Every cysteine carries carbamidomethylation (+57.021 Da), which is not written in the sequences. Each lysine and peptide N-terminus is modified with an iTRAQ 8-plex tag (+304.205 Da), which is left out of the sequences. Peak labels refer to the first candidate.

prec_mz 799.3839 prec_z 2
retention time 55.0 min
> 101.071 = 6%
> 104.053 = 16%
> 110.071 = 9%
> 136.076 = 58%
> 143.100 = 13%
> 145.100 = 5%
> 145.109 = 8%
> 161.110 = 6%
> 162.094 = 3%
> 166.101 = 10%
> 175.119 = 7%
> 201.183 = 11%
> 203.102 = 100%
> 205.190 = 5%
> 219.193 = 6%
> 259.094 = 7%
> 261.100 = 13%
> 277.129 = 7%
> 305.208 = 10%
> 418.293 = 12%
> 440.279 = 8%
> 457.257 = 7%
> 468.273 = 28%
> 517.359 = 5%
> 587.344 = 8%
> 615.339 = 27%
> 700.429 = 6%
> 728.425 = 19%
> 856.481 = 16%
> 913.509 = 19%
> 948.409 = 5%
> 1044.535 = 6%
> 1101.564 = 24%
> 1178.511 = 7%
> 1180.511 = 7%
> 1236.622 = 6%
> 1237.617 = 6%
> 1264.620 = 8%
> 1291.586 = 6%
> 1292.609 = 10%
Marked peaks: Q immonium at 101.071 | M immonium at 104.053 | Y immonium at 136.076 | y2 at 203.102 | a1 at 440.279 | b1 at 468.273 | a2 at 587.344 | b2 at 615.339 | a3 at 700.429 | b3 at 728.425 | b4 at 856.481 | b5 at 913.509 | b6 at 1044.535 | b7 at 1101.564 | b8 at 1264.620
Proposed peptide: YFLQGMGYMPS [confident]
PTMs: only the fixed ones; Monoisotopic mass: 1596.7623 Da; Error: -5.7 ppm; Share of listed intensity explained: 65%; Backbone bonds with an ion: 9 of 10; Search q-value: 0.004; Precursor neutral mass: 1596.753 Da; Peptide ends: one end was not made by the enzyme; Order not fixed by the main ion series: P10-S11

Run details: Protease for the digest: trypsin. Which instrument? Q Exactive.